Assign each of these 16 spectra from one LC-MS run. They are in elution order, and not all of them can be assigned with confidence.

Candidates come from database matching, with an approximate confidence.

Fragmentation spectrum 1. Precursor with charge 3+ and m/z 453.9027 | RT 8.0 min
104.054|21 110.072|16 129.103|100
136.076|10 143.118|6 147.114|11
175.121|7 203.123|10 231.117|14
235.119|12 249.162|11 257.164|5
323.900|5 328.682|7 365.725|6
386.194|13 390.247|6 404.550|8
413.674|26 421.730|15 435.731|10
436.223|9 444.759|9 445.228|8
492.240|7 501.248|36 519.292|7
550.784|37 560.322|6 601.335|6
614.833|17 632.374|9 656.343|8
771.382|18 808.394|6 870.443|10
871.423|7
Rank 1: MKVMVDHEKSR
Match probability: 0.99
PTMs: none
Fragment matches:
175.121  y1
390.247  y3
519.292  y4
656.343  y5
328.682  y5²⁺
771.382  y6
386.194  y6²⁺
870.443  y7
435.731  y7²⁺
501.248  y8²⁺
550.784  y9²⁺
614.833  y10²⁺
492.240  y8-H2O²⁺
203.123  int(VM-CO)
231.117  int(VM)
104.054  immonium M
110.072  immonium H

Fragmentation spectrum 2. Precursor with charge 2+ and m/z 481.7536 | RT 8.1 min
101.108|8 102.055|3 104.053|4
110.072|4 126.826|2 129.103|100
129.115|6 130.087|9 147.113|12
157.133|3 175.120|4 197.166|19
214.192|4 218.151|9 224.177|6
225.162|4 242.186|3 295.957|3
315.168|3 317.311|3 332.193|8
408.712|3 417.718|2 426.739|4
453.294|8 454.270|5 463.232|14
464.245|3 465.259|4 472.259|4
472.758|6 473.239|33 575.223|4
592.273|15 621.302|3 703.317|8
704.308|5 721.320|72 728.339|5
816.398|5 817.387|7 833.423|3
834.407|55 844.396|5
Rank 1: KIEEMNAK
Match probability: 0.99
PTMs: none
Fragment matches:
147.113  y1
218.151  y2
332.193  y3
463.232  y4
592.273  y5
721.320  y6
834.407  y7
242.186  b2
816.398  b7
129.103  y1-H2O
130.087  y1-NH3
315.168  y3-NH3
703.317  y6-H2O
817.387  y7-NH3
224.177  b2-H2O
225.162  b2-NH3
728.339  b6-NH3
101.108  a1
214.192  a2
473.239  precursor-NH3²⁺
102.055  immonium E
104.053  immonium M

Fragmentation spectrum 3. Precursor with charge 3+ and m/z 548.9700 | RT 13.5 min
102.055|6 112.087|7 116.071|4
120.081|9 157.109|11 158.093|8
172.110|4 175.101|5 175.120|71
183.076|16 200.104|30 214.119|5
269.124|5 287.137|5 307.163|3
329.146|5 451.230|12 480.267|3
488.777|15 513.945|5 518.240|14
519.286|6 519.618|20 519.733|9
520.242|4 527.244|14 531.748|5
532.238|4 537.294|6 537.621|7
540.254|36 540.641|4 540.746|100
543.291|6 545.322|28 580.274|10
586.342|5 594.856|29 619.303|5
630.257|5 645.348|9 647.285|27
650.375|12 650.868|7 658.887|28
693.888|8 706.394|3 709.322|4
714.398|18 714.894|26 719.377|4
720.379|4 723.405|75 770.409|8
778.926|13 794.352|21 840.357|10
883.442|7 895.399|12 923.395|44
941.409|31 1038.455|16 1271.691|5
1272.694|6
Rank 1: AQEQVLSARPYARR
Match probability: 0.90
PTMs: none
Fragment matches:
175.120  y1
488.777  y8²⁺
545.322  y9²⁺
594.856  y10²⁺
658.887  y11²⁺
723.405  y12²⁺
200.104  b2
329.146  b3
157.109  y1-H2O
158.093  y1-NH3
645.348  y5-NH3
480.267  y8-NH3²⁺
586.342  y10-NH3²⁺
650.375  y11-NH3²⁺
714.398  y12-H2O²⁺
714.894  y12-NH3²⁺
778.926  y13-NH3²⁺
183.076  b2-NH3
172.110  a2
543.291  precursor-NH3³⁺
102.055  immonium E
112.087  immonium R-NH3
Probably mixed in: RTMEEFER (2+), giving y3 451.230, b4 518.240, y4 580.274, b5 647.285, y5 709.322, b6 794.352, y6 840.357, b7 923.395, y7 941.409

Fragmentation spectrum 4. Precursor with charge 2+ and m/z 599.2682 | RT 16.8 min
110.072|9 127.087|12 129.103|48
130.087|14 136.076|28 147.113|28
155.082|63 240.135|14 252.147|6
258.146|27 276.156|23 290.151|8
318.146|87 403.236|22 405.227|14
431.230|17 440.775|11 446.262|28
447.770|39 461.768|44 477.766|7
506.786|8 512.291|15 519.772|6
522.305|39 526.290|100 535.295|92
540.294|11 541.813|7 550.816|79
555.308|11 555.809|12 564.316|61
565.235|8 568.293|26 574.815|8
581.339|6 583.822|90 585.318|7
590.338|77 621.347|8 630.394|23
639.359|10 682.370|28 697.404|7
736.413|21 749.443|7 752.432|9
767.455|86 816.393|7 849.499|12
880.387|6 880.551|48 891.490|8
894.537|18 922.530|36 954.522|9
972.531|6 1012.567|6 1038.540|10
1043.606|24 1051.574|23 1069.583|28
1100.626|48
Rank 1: MSVSEVAGDM(ox)R
Match probability: 0.60
Fragment matches:
565.235  y5
880.387  y8
318.146  b3
290.151  a3

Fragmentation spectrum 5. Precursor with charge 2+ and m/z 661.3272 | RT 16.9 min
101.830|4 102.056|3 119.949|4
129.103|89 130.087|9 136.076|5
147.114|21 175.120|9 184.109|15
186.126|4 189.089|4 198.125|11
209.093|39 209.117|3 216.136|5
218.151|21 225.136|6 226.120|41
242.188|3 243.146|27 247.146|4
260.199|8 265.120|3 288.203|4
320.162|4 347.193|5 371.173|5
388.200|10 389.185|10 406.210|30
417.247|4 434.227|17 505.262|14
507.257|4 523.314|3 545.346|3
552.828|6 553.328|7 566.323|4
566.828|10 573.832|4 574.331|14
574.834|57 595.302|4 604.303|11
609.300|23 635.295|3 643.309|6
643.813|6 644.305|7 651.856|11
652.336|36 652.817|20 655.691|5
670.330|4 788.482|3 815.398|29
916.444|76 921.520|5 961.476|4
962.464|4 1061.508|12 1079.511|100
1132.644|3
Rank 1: NKYTYFASEAK
Match probability: 0.99
PTMs: none
Fragment matches:
147.114  y1
218.151  y2
347.193  y3
434.227  y4
505.262  y5
652.336  y6
815.398  y7
916.444  y8
1079.511  y9
604.303  y10²⁺
243.146  b2
406.210  b3
507.257  b4
670.330  b5
129.103  y1-H2O
130.087  y1-NH3
1061.508  y9-H2O
595.302  y10-H2O²⁺
225.136  b2-H2O
226.120  b2-NH3
388.200  b3-H2O
389.185  b3-NH3
652.817  precursor-NH3²⁺
265.120  int(YT)
102.056  immonium E
136.076  immonium Y

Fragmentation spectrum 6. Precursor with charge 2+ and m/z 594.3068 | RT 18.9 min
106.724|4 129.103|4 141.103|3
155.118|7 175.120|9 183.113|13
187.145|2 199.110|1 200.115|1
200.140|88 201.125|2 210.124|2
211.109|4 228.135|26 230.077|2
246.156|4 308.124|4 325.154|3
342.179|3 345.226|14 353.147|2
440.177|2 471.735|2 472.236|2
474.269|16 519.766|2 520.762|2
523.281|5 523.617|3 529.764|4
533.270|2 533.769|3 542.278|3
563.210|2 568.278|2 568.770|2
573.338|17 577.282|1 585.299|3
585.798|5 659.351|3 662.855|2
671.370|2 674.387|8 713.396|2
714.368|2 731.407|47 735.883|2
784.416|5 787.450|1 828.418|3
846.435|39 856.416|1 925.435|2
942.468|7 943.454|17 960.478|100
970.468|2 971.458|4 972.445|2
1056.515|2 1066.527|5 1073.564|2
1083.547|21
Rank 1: NLNDGTVEGIR
Match probability: 0.99
PTMs: none
Fragment matches:
175.120  y1
345.226  y3
474.269  y4
573.338  y5
674.387  y6
731.407  y7
846.435  y8
960.478  y9
1073.564  y10
228.135  b2
342.179  b3
713.396  y7-H2O
828.418  y8-H2O
942.468  y9-H2O
943.454  y9-NH3
471.735  y9-H2O²⁺
210.124  b2-H2O
211.109  b2-NH3
325.154  b3-NH3
440.177  b4-NH3
200.140  a2
585.299  precursor-H2O²⁺
585.798  precursor-NH3²⁺
183.113  int(TV-H2O)
201.125  int(TV)
230.077  int(ND)
472.236  y9-H2O²⁺ iso1

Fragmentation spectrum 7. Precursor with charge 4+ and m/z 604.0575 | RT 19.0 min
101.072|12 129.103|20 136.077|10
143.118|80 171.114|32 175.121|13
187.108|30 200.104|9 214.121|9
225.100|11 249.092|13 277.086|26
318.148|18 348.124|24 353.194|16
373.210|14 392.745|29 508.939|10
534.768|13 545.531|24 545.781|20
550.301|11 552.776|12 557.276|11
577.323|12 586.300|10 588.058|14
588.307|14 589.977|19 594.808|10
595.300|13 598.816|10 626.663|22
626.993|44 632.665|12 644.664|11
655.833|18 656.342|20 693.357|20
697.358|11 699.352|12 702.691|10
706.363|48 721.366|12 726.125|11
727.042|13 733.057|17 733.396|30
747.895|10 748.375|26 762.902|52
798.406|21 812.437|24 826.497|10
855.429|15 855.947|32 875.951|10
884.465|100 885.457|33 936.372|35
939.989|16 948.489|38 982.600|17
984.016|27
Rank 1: AVM(ox)EAQGSVLTNKYAEGYPGRR
Match probability: 0.99
PTMs: oxidation on M3
Fragment matches:
175.121  y1
353.194  y6²⁺
534.768  y9²⁺
598.816  y10²⁺
655.833  y11²⁺
706.363  y12²⁺
762.902  y13²⁺
508.939  y13³⁺
812.437  y14²⁺
855.947  y15²⁺
884.465  y16²⁺
589.977  y16³⁺
948.489  y17²⁺
632.665  y17³⁺
984.016  y18²⁺
656.342  y18³⁺
699.352  y19³⁺
748.375  y20³⁺
586.300  y21⁴⁺
171.114  b2
318.148  b3
697.358  y12-H2O²⁺
875.951  y16-NH3²⁺
939.989  y17-NH3²⁺
143.118  a2
588.058  precursor-CH4SO⁴⁺
187.108  int(SV)
200.104  int(AQ)
249.092  int(M(ox)E-CO)
277.086  int(M(ox)E)
348.124  int(M(ox)EA)
101.072  immonium Q
136.077  immonium Y
588.307  precursor-CH4SO⁴⁺ iso1

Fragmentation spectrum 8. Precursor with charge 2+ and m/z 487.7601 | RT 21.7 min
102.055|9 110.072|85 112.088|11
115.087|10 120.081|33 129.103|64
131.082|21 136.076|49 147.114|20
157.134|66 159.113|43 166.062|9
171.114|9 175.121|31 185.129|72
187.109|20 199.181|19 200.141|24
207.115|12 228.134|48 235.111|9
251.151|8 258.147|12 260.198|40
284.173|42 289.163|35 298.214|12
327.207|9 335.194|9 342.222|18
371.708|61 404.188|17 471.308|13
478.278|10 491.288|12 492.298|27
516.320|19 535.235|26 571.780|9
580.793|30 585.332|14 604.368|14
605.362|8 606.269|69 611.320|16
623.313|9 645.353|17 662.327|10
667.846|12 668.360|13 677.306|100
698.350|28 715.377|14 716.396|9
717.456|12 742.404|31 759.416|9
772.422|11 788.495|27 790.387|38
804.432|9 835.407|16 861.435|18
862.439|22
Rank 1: LAIAAMDGGR
Match probability: 0.99
PTMs: none
Fragment matches:
175.121  y1
289.163  y3
404.188  y4
535.235  y5
606.269  y6
677.306  y7
790.387  y8
861.435  y9
185.129  b2
298.214  b3
157.134  a2
112.088  immonium R-NH3
Probably mixed in: SVALIGVSTK (2+), giving y1 147.114, b2 187.109, b3 258.147, y3 335.194, y5 491.288, y6 604.368, y7 717.456, y8 788.495

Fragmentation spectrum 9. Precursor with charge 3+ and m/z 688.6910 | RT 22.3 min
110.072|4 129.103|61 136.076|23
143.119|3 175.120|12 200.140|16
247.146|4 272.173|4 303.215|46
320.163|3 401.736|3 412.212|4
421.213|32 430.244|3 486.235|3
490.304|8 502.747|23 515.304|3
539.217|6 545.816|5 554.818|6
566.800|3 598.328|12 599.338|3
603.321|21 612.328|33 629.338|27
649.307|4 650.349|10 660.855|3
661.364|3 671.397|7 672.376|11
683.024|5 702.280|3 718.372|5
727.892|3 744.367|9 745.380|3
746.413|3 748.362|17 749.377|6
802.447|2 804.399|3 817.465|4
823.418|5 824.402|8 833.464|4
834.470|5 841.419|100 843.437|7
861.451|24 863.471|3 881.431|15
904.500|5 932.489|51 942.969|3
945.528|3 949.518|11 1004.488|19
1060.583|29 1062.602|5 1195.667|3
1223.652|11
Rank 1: DVRDYVLAKYPDGGPDKR
Match probability: 0.99
PTMs: none
Fragment matches:
175.120  y1
303.215  y2
515.304  y4
629.338  y6
744.367  y7
841.419  y8
421.213  y8²⁺
1004.488  y9
502.747  y9²⁺
566.800  y10²⁺
486.235  b4
748.362  b6
861.451  b7
932.489  b8
1060.583  b9
1223.652  b10
612.328  b10²⁺
660.855  b11²⁺
718.372  b12²⁺
881.431  b16²⁺
823.418  y8-H2O
824.402  y8-NH3
412.212  y8-H2O²⁺
650.349  y12-NH3²⁺
843.437  b7-H2O
603.321  b10-H2O²⁺
904.500  a8
683.024  precursor-NH3³⁺
200.140  int(AK)
136.076  immonium Y

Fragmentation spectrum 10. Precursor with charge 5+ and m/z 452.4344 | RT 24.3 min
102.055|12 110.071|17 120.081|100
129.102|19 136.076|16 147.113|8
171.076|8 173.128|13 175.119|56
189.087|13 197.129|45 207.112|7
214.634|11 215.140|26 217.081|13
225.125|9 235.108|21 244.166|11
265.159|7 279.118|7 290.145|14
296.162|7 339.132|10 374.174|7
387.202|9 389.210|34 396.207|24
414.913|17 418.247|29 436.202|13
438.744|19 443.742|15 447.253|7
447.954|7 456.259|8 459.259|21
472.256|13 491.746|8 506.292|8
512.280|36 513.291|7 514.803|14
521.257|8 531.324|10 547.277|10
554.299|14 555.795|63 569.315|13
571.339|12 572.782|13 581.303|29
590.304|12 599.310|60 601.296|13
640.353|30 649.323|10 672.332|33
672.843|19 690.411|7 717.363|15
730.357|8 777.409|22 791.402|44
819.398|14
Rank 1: ELAERVTDFSSFVHAHREK
Match probability: 0.99
PTMs: none
Fragment matches:
147.113  y1
569.315  y4
640.353  y5
777.409  y6
389.210  y6²⁺
438.744  y7²⁺
512.280  y8²⁺
555.795  y9²⁺
672.843  y11²⁺
730.357  y12²⁺
599.310  b5
129.102  y1-H2O
547.277  y9-NH3²⁺
590.304  y10-H2O²⁺
225.125  b2-H2O
296.162  b3-H2O
581.303  b5-H2O
102.055  a1
215.140  a2
189.087  int(TD-CO)
207.112  int(FS-CO)
217.081  int(TD)
235.108  int(FS)
456.259  int(AERV)
110.071  immonium H
120.081  immonium F

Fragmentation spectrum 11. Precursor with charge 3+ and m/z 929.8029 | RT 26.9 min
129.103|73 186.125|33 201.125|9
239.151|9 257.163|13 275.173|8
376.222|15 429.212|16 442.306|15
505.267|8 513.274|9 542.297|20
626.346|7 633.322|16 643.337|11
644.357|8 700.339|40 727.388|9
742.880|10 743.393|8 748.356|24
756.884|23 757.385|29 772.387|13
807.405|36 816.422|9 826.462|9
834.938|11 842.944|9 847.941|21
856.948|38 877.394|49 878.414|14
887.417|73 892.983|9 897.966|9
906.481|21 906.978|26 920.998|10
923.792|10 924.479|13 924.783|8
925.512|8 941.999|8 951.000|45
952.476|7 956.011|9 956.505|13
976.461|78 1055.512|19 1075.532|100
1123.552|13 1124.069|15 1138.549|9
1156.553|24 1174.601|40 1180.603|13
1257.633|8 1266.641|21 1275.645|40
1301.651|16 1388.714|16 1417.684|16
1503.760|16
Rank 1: GKAGDITEDPATKDLTVVVEDQETQK
Match probability: 0.99
PTMs: none
Fragment matches:
275.173  y2
376.222  y3
505.267  y4
633.322  y5
748.356  y6
877.394  y7
976.461  y8
1075.532  y9
1174.601  y10
1275.645  y11
1388.714  y12
1503.760  y13
816.422  y14²⁺
951.000  y17²⁺
1123.552  y20²⁺
1301.651  y24²⁺
186.125  b2
257.163  b3
429.212  b5
542.297  b6
643.337  b7
772.387  b8
887.417  b9
1055.512  b11
1156.553  b12
700.339  b14²⁺
756.884  b15²⁺
807.405  b16²⁺
856.948  b17²⁺
906.481  b18²⁺
956.011  b19²⁺
129.103  y1-H2O
1257.633  y11-H2O
941.999  y17-H2O²⁺
239.151  b3-H2O
1138.549  b12-H2O
1266.641  b13-H2O
847.941  b17-H2O²⁺
897.966  b18-NH3²⁺
923.792  precursor-H2O³⁺
201.125  int(TV)
757.385  b15²⁺ iso1
906.978  b18²⁺ iso1
956.505  b19²⁺ iso1

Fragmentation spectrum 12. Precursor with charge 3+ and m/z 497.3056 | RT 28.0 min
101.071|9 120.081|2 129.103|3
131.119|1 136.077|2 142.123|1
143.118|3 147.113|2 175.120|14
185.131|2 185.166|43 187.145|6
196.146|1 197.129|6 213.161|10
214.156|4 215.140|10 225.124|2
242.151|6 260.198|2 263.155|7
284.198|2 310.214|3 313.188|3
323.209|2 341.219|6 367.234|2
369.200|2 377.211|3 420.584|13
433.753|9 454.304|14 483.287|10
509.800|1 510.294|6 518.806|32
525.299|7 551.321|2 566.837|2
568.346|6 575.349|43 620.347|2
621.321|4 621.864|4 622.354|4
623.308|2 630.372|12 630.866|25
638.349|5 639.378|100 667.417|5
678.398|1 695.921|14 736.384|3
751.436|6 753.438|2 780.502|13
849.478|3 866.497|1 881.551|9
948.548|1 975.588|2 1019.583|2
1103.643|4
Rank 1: VIQLAVLIDRGHR
Match probability: 0.99
PTMs: none
Fragment matches:
175.120  y1
369.200  y3
525.299  y4
263.155  y4²⁺
377.211  y6²⁺
866.497  y7
433.753  y7²⁺
483.287  y8²⁺
518.806  y9²⁺
575.349  y10²⁺
639.378  y11²⁺
695.921  y12²⁺
213.161  b2
341.219  b3
454.304  b4
623.308  y5-NH3
736.384  y6-NH3
849.478  y7-NH3
948.548  y8-NH3
1019.583  y9-NH3
509.800  y9-H2O²⁺
510.294  y9-NH3²⁺
566.837  y10-NH3²⁺
630.372  y11-H2O²⁺
630.866  y11-NH3²⁺
323.209  b3-H2O
185.166  a2
185.131  int(LA)
214.156  int(IQ-CO)
242.151  int(IQ)
284.198  int(LAV)
313.188  int(QLA)
101.071  immonium Q

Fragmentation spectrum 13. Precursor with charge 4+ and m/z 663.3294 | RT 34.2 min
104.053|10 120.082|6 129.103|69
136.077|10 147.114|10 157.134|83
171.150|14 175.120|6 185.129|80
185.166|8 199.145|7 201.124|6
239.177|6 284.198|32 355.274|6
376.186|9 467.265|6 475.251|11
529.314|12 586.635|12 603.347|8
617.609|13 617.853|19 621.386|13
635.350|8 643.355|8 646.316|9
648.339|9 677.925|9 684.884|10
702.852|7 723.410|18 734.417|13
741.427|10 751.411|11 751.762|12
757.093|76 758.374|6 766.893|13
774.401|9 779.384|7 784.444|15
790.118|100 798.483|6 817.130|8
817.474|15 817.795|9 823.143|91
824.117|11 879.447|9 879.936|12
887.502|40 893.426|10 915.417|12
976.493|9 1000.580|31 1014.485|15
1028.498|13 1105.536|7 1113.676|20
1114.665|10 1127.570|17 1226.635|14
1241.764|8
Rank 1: YKGLGEMNPQQLWETTMNPEKR
Match probability: 0.90
PTMs: none
Fragment matches:
175.120  y1
529.314  y4
643.355  y5
774.401  y6
976.493  y8
1105.536  y9
646.316  y10²⁺
702.852  y11²⁺
766.893  y12²⁺
879.447  y14²⁺
586.635  y14³⁺
648.339  b6
779.384  b7
893.426  b8
758.374  y12-NH3²⁺
879.936  b15-NH3²⁺
104.053  immonium M
136.077  immonium Y

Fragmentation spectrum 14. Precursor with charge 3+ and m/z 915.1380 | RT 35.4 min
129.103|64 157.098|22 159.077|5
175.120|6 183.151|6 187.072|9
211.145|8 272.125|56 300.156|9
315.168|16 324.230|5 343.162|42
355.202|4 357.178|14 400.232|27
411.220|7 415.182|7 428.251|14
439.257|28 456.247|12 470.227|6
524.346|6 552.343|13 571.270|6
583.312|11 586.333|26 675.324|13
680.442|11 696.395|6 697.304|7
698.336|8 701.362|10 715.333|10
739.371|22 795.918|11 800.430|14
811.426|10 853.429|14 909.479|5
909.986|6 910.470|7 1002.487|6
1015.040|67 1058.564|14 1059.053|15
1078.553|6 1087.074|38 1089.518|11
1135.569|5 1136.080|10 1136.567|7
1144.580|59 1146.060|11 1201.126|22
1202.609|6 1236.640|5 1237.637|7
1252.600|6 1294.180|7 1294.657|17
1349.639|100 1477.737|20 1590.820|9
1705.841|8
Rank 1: GVDALDGSPLIDIKPYSSDVDSVPGAR
Match probability: 0.99
PTMs: none
Fragment matches:
175.120  y1
400.232  y4
586.333  y6
701.362  y7
800.430  y8
1002.487  y10
1089.518  y11
1349.639  y13
675.324  y13²⁺
1477.737  y14
739.371  y14²⁺
1590.820  y15
795.918  y15²⁺
1705.841  y16
853.429  y16²⁺
1015.040  y19²⁺
1058.564  y20²⁺
1087.074  y21²⁺
1144.580  y22²⁺
1201.126  y23²⁺
1236.640  y24²⁺
157.098  b2
272.125  b3
343.162  b4
456.247  b5
571.270  b6
715.333  b8
1078.553  y21-NH3²⁺
1135.569  b12-H2O
129.103  a2
315.168  a4
428.251  a5
159.077  int(DA-CO)
183.151  int(PL-CO)
187.072  int(DA)
211.145  int(PL)
300.156  int(DAL)
324.230  int(PLI)
355.202  int(GSPL)
357.178  int(ALDG)
415.182  int(DALD)
439.257  int(PLID)
552.343  int(PLIDI)
680.442  int(PLIDIK)
1136.567  b12-H2O iso1

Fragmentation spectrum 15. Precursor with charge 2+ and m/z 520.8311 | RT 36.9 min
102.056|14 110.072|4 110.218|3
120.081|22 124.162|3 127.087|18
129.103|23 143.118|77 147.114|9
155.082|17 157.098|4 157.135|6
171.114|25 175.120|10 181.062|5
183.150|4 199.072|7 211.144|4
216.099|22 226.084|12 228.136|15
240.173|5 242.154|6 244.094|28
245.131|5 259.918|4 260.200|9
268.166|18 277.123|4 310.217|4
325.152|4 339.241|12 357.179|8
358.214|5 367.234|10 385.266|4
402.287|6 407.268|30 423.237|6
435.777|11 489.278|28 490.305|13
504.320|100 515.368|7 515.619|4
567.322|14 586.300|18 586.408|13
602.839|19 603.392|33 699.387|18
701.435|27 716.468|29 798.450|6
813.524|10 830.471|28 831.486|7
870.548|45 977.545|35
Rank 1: AVGPLVPFLK
Match probability: 0.99
PTMs: none
Fragment matches:
147.114  y1
260.200  y2
407.268  y3
504.320  y4
603.392  y5
716.468  y6
813.524  y7
870.548  y8
435.777  y8²⁺
171.114  b2
228.136  b3
129.103  y1-H2O
143.118  a2
127.087  int(GP-CO)
155.082  int(GP)
157.098  int(VG)
183.150  int(PL-CO)
211.144  int(PL)
245.131  int(PF)
268.166  int(GPL)
310.217  int(PLV)
358.214  int(PFL)
367.234  int(VGPL)
120.081  immonium F
Probably mixed in: NELAGVFEDALKVR (3+), giving y1 175.120, b2 244.094, b3 357.179, y3 402.287, y4 515.368, y5 586.408, y6 701.435, y7 830.471, y8 977.545

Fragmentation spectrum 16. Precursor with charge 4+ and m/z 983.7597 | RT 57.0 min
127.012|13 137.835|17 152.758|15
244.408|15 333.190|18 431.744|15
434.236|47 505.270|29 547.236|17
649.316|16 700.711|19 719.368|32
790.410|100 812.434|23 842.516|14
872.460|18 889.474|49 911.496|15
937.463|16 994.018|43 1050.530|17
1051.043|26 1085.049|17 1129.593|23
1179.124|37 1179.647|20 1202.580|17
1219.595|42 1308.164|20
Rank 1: EADRGLAVVEEAGTAFKEILSAVQEVDSQVADVATASR
Match probability: 0.90
PTMs: none
Fragment matches:
333.190  y3
434.236  y4
505.270  y5
719.368  y7
790.410  y8
889.474  y9
1219.595  y12
812.434  b8
911.496  b9
649.316  b13²⁺
937.463  b18²⁺
994.018  b19²⁺
700.711  b20³⁺
1129.593  b22²⁺
1179.124  b23²⁺
872.460  y9-NH3
1202.580  y12-NH3
1085.049  b21-H2O²⁺

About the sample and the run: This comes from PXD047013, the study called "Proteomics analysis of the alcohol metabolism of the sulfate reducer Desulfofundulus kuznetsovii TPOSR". Biological source: Desulfofundulus sp. TPOSR. Experimental condition: strain: TPOSR (DSM 110707); genome: GCF_011393055.1; material: cells; treatment: lactate (20 mM) as electron donor; time: mid-exponential phase. Cleaved with trypsin. The mass spectrometer used was Orbitrap Exploris 480, with HCD as the fragmentation method.